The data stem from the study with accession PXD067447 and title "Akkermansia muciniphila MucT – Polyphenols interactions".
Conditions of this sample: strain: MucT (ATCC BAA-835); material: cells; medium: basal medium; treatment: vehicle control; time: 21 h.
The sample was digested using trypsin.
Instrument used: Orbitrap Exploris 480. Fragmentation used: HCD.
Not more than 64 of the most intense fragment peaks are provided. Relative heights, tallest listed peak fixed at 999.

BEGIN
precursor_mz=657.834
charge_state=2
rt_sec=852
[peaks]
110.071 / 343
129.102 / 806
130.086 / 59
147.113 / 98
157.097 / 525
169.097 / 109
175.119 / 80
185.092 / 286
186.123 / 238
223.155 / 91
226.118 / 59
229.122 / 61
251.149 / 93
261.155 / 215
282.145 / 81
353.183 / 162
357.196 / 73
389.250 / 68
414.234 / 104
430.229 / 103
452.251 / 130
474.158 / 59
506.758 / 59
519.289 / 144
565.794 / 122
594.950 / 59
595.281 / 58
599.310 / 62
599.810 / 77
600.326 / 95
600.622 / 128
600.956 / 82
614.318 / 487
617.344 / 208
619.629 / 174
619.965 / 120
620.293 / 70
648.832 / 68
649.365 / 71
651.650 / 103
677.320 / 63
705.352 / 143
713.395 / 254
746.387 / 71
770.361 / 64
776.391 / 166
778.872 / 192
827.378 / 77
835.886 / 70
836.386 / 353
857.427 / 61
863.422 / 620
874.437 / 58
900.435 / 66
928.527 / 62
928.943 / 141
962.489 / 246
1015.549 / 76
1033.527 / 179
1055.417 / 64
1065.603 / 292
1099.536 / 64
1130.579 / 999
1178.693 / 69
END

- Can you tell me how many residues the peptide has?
  Residues: 14.

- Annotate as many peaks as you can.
    175.119 y1
  519.289 y5
  705.352 y7
  776.391 y8
  863.422 y9
  962.489 y10
  1033.527 y11
  1130.579 y12
  565.794 y12^2
  614.318 y13^2
  185.092 b2
  282.145 b3
  353.183 b4
  452.251 b5
  157.097 a2
  648.832 p-H2O^2
  169.097 int PA

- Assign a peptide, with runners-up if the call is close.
  SPPAVSAADSSAVR
Probability correct: 99%